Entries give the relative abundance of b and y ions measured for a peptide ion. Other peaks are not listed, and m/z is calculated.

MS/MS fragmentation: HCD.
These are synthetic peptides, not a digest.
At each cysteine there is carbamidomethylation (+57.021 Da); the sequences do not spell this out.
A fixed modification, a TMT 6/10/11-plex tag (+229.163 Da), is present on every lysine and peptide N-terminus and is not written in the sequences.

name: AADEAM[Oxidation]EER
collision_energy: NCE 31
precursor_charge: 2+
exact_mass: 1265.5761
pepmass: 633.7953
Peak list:
(175.119,49%) = y1
(301.207,25%) = b1
(304.162,100%) = y2
(372.244,7%) = b2
(487.271,81%) = b3
(616.314,45%) = b4
(651.277,22%) = y5
(687.351,30%) = b5
(780.319,40%) = y6
(834.386,12%) = b6
(895.346,7%) = y7
(963.429,43%) = b7
(966.383,20%) = y8
(1092.472,26%) = b8
$$$$

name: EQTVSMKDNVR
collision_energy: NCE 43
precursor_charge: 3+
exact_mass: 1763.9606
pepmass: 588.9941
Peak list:
(175.119,100%) = y1
(274.187,9%) = y2
(359.213,34%) = b1
(388.230,75%) = y3
(430.761,3%) = y5++
(487.271,26%) = b2
(496.281,5%) = y6++
(503.257,7%) = y4
(539.797,7%) = y7++
(588.319,47%) = b3
(589.332,93%) = y8++
(631.863,6%) = b7++
(639.856,8%) = y9++
(687.387,15%) = b4
(689.376,34%) = b8++
(703.885,13%) = y10++
(746.398,20%) = b9++
(774.419,14%) = b5
(860.515,3%) = y5
(905.460,7%) = b6
(991.556,3%) = y6
(1078.588,8%) = y7
(1278.704,3%) = y9
$$$$

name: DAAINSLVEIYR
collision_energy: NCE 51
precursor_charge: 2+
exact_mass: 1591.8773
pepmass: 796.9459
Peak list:
(175.119,46%) = y1
(338.182,10%) = y2
(345.197,78%) = b1
(416.234,58%) = b2
(451.266,11%) = y3
(487.271,100%) = b3
(580.309,2%) = y4
(600.355,44%) = b4
(679.377,2%) = y5
(714.398,36%) = b5
(792.461,1%) = y6
(801.430,22%) = b6
(914.514,2%) = b7
(993.536,1%) = y8
(1248.695,1%) = y11
$$$$

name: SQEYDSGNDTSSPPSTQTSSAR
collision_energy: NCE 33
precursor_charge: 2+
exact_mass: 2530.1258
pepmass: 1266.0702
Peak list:
(175.119,14%) = y1
(246.156,4%) = y2
(317.202,16%) = b1
(333.188,6%) = y3
(420.220,9%) = y4
(445.261,13%) = b2
(521.268,10%) = y5
(574.303,33%) = b3
(649.326,10%) = y6
(737.367,19%) = b4
(750.374,10%) = y7
(837.406,4%) = y8
(852.394,100%) = b5
(934.459,14%) = y9
(939.426,11%) = b6
(996.447,7%) = b7
(1031.512,90%) = y10
(1110.490,7%) = b8
(1118.544,16%) = y11
(1205.576,11%) = y12
(1225.517,50%) = b9
(1306.623,45%) = y13
(1326.565,7%) = b10
(1413.597,8%) = b11
(1500.629,25%) = b12
(1535.693,2%) = y15
(1592.715,4%) = y16
(1679.747,18%) = y17
(1794.774,2%) = y18
(1957.837,1%) = y19
$$$$

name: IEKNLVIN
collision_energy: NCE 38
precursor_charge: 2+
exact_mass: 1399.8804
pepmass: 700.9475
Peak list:
(133.061,4%) = y1
(246.145,3%) = y2
(343.254,7%) = b1
(458.297,7%) = y4
(472.297,42%) = b2
(528.845,96%) = b5++
(578.379,100%) = b6++
(634.921,26%) = b7++
(829.555,1%) = b3
(929.598,1%) = y6
(943.598,3%) = b4
(1056.682,3%) = b5
(1058.641,2%) = y7
(1155.750,3%) = b6
$$$$

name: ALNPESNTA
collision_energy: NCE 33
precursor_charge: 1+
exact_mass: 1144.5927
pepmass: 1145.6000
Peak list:
(301.207,34%) = b1
(392.178,1%) = y4
(414.291,42%) = b2
(528.334,100%) = b3
(618.273,18%) = y6
(625.387,5%) = b4
(732.316,2%) = y7
(754.430,25%) = b5
(841.462,13%) = b6
(955.505,13%) = b7
(1056.552,6%) = b8
$$$$

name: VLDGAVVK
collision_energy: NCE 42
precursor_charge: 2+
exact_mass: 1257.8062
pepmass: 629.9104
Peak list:
(329.239,100%) = b1
(376.276,90%) = y1
(442.323,27%) = b2
(475.344,52%) = y2
(557.350,75%) = b3
(574.413,22%) = y3
(614.371,25%) = b4
(645.450,7%) = y4
(685.408,57%) = b5
(702.471,46%) = y5
(784.477,30%) = b6
(817.498,14%) = y6
(883.545,12%) = b7
(930.582,17%) = y7
$$$$

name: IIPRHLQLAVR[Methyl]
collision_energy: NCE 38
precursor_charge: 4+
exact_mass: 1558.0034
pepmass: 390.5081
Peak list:
(189.135,69%) = y1
(282.855,8%) = b5+++
(288.203,37%) = y2
(320.550,1%) = b6+++
(343.254,63%) = b1
(355.250,100%) = b4++
(359.240,90%) = y3
(423.779,87%) = b5++
(456.338,49%) = b2
(472.324,51%) = y4
(480.321,32%) = b6++
(544.351,27%) = b7++
(552.343,7%) = y9++
(600.383,10%) = y5
(608.885,1%) = y10++
(709.492,17%) = b4
(713.467,2%) = y6
(850.526,1%) = y7
$$$$

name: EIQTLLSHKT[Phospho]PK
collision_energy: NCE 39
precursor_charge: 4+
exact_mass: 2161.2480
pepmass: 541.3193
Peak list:
(359.213,21%) = b1
(376.276,51%) = y1
(472.297,47%) = b2
(473.328,100%) = y2
(503.645,6%) = b9+++
(506.304,6%) = y4++
(600.355,43%) = b3
(674.891,8%) = y7++
(701.403,68%) = b4
(814.487,29%) = b5
(1014.603,8%) = b7
$$$$

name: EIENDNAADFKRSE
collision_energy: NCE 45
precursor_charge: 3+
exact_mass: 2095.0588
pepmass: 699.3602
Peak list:
(148.060,5%) = y1
(235.092,3%) = y2
(359.213,100%) = b1
(374.729,2%) = y4++
(391.194,9%) = y3
(448.264,45%) = y5++
(472.297,56%) = b2
(505.777,2%) = y6++
(541.296,2%) = y7++
(576.814,2%) = y8++
(601.339,47%) = b3
(633.836,12%) = y9++
(715.382,17%) = b4
(812.892,2%) = y12++
(830.409,40%) = b5
(853.443,3%) = b11++
(869.434,2%) = y13++
(895.520,10%) = y5
(944.452,11%) = b6
(1015.489,3%) = b7
(1081.584,4%) = y7
(1201.553,3%) = b9
$$$$

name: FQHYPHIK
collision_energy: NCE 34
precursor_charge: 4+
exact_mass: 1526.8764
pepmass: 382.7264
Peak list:
(245.184,2%) = y2++
(313.713,30%) = y3++
(321.682,19%) = b3++
(341.869,2%) = y6+++
(347.182,1%) = b6+++
(362.239,15%) = y4++
(376.276,100%) = y1
(377.239,18%) = b1
(403.213,10%) = b4++
(443.771,2%) = y5++
(451.740,2%) = b5++
(489.360,47%) = y2
(505.297,38%) = b2
(520.269,5%) = b6++
(626.419,6%) = y3
(642.356,21%) = b3
(723.471,7%) = y4
(805.419,10%) = b4
$$$$